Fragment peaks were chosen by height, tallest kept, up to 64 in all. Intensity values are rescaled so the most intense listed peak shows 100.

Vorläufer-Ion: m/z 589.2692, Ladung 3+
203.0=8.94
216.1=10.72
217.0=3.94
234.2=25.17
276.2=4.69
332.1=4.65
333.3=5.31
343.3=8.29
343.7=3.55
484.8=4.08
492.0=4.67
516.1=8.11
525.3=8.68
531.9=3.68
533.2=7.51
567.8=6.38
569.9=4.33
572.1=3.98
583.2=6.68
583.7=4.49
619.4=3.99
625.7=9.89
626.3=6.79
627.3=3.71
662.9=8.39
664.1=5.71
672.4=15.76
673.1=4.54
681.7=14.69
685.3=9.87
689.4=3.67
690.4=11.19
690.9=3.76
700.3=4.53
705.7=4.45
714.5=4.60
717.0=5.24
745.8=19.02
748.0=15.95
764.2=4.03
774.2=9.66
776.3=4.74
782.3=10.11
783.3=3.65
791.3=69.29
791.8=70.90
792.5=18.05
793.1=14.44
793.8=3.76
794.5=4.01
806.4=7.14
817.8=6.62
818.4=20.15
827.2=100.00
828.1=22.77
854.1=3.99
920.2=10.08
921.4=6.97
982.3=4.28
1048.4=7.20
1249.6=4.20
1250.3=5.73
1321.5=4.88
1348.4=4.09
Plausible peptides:
  IASDESDKEEEEAVSK (prob. 99%)
PTMs: none | Mass error: -2.5 ppm | Cleavages seen: 12 of 15 | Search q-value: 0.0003 | Measured neutral mass: 1764.786 Da | Order not shown by the fragments: S6-D7, S15-K16
Annotation: y4^2 203.0; y2-H2O 216.1; y2 234.2; y3 333.3; b5 516.1; y5 533.2; y11^2 625.7; y12^2 690.4; b7-H2O 700.3; y13^2 748.0; y7-NH3 774.2; y14-H2O^2 782.3; y7 791.3; y14^2 791.8; y15^2 827.2; y8 920.2; y8+i 921.4; y9 1048.4; y11 1250.3

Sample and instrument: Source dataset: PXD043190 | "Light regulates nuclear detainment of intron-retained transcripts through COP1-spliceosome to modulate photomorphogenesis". Species: Arabidopsis thaliana. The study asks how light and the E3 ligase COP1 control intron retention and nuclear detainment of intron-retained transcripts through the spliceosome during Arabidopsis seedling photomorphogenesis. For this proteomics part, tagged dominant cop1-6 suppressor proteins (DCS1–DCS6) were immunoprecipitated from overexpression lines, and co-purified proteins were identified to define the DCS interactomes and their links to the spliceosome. Sample conditions: genotype: DCS5 overexpression (YFP tag); treatment: immunoprecipitation bait DCS5 (YFP tag). The digest was prepared with trypsin. The instrument in this experiment was Orbitrap Fusion; ions were fragmented by HCD. The fragment scans are low resolution (about ±0.5 m/z).